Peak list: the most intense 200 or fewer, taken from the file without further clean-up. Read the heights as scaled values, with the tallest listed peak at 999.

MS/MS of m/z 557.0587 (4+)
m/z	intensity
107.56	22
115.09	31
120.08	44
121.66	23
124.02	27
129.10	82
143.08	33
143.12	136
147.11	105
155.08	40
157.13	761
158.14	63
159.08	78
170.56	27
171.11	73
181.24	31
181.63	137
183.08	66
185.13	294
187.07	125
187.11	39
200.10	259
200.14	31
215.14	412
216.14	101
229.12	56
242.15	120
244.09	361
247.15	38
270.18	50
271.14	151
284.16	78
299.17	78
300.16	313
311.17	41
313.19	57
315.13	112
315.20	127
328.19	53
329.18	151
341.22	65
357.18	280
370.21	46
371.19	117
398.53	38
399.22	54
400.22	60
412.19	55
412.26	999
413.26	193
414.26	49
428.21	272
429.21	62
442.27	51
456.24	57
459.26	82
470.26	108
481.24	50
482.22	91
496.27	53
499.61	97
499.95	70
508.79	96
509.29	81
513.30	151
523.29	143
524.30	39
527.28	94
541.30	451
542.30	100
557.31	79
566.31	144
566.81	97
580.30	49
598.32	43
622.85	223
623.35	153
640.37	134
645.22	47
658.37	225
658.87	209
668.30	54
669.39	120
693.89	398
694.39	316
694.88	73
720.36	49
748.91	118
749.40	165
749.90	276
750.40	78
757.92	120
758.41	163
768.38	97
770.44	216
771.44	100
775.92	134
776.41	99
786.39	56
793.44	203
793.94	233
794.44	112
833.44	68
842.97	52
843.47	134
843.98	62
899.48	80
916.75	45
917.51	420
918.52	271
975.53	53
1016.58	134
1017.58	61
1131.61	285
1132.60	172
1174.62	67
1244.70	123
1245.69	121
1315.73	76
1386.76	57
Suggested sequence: ALDAGIVAQAALDVFTKEPPAK (very strong, 99%)
Calculated mass: 2224.2103 Da | Mass error: -2.1 ppm | Cleavages seen: 19 of 21 | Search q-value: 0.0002 | From protein: D-3-phosphoglycerate dehydrogenase 1, chloroplastic (PGDH1, O49485) | Measured neutral mass: 2224.206 Da | Residues the ladder does not order: A1-L2, P20-A21
Assignments: 147.11 = y1+ +K | 315.20 = y3+ +PA | 412.26 = y4+ +P | 669.39 = y6+ +KE | 770.44 = y7+ +T | 917.51 = y8+ +F | 459.26 = y8++ | 1016.58 = y9+ +V | 508.79 = y9++ | 1131.61 = y10+ +D | 566.31 = y10++ | 1244.70 = y11+ +L | 622.85 = y11++ | 1315.73 = y12+ +A | 658.37 = y12++ | 1386.76 = y13+ +A | 693.89 = y13++ | 757.92 = y14++ +Q | 793.44 = y15++ +A | 185.13 = b2+ +AL | 300.16 = b3+ +D | 371.19 = b4+ +A | 428.21 = b5+ +G | 541.30 = b6+ +I | 640.37 = b7+ +V | 842.97 = b17++ | 129.10 = y1-H2O+ | 748.91 = y14-H2O++ | 749.40 = y14-NH3++ | 523.29 = b6-H2O+ | 157.13 = a2+ | 400.22 = a5+ | 513.30 = a6+ | 115.09 = internal AA-CO | 143.08 = internal AA | 143.12 = internal GI-CO | 159.08 = internal DA-CO | 171.11 = internal GI | 187.07 = internal DA | 200.10 = internal AQ | 229.12 = internal LD | 242.15 = internal AGI | 244.09 = internal DAG | 247.15 = internal VF | 270.18 = internal GIV | 271.14 = internal AQA | 299.17 = internal VAQ | 328.19 = internal LDV | 341.22 = internal AGIV | 357.18 = internal LDAG | 370.21 = internal VAQA | 399.22 = internal ALDV | 120.08 = immonium F | 158.14 = a2+ M+1 | 413.26 = y4+ M+1 | 414.26 = y4+ M+2 | 429.21 = b5+ M+1 | 509.29 = y9++ M+1 | 542.30 = b6+ M+1 | 566.81 = y10++ M+1 | 623.35 = y11++ M+1 | 658.87 = y12++ M+1 | 694.39 = y13++ M+1 | 749.90 = y14-NH3++ M+1 | 758.41 = y14++ M+1 | 793.94 = y15++ M+1 | 794.44 = y15++ M+2 | 918.52 = y8+ M+1 | 1017.58 = y9+ M+1 | 1245.69 = y11+ M+1

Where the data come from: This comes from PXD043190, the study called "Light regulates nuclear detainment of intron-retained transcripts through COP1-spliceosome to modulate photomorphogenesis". Sample from Arabidopsis thaliana. Experimental condition: genotype: DCS3 overexpression (HA tag); treatment: immunoprecipitation bait DCS3 (HA tag). enzyme=trypsin. Acquired on Orbitrap Fusion with HCD.